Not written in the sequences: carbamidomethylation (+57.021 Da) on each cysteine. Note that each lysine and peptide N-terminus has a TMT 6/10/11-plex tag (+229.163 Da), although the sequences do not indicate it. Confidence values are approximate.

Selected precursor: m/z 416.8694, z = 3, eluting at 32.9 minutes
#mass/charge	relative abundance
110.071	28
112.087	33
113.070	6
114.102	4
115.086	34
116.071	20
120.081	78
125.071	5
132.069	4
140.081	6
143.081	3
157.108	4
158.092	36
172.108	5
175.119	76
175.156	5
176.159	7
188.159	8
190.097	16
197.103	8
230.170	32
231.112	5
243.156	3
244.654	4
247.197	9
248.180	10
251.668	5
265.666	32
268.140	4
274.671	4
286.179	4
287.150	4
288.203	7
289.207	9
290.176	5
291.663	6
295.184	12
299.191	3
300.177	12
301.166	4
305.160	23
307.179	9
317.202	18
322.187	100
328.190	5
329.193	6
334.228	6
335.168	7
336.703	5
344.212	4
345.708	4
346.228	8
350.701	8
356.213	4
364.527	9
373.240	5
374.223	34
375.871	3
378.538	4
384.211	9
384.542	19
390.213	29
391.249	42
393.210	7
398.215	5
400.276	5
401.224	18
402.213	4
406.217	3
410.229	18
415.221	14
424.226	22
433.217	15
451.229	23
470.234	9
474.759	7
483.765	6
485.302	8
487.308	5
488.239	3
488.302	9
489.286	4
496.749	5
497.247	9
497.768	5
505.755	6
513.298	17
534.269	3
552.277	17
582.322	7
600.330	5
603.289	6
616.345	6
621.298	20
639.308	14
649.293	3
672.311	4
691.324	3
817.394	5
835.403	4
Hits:
#1 SGRS(ph)TEFR: strong
PTMs: phosphorylation on S4 | Formula: C46[13C]4H83N15[15N]O19P | Monoisotopic mass: 1247.5863 Da | Precursor mass error: +0.1 ppm | Share of listed intensity explained: 50% | Cleavages seen: 7 of 7 | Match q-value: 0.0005 | Protein match: Proliferation marker protein Ki-67 (MKI67, P46013) | Precursor neutral mass: 1247.586 Da
Ions assigned:
175.12,y1 +R
322.19,y2 +F
451.23,y3 +E
552.28,y4 +T
317.20,b1 +S
374.22,b2 +G
265.67,b3++ +R
157.11,y1-H2O
158.09,y1-NH3
305.16,y2-NH3
433.22,y3-H2O
534.27,y4-H2O
621.30,y5-H3PO4
356.21,b2-H2O
513.30,b3-NH3
300.18,b4-H3PO4++
350.70,b5-H3PO4++
415.22,b6-H3PO4++
289.21,a1
346.23,a2
384.21,prec-H3PO4+++
112.09,imm(R-NH3)
120.08,imm(F)
230.17,whole tag

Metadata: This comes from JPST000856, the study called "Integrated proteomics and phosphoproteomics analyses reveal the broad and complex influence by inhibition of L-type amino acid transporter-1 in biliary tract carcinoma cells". The sample comes from Homo sapiens. Experimental condition: strain: KKU-213; material: biliary tract cancer cells; extract: IMAC phosphopeptide enrichment. Digestion enzyme: trypsin. The instrument was Q Exactive.